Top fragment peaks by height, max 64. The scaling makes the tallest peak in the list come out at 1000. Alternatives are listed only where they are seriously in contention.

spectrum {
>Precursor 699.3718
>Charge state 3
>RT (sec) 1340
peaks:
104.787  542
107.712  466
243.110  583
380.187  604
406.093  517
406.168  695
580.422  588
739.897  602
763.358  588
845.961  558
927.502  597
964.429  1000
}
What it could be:
1. NQYIVGTLTENVHAAPGRR (possible, 60%)
Precursor neutral mass: 2095.094 Da
Assignments: {"406.168": "b3", "739.897": "y14^2+", "927.502": "y17^2+", "243.110": "b2", "845.961": "y16^2+"}

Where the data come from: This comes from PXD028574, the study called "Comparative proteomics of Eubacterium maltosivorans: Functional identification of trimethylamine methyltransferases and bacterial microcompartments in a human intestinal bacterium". Sample source (organism): Eubacterium maltosivorans. Sample conditions: material: cells; medium: basal medium with 2.5 g/L peptone and 2.5 g/L yeast extract; treatment: carnitine; dose: 20 mM; time: late exponential phase. Protein digestion was performed with trypsin. MS/MS on Orbitrap Exploris 480, fragmentation by HCD.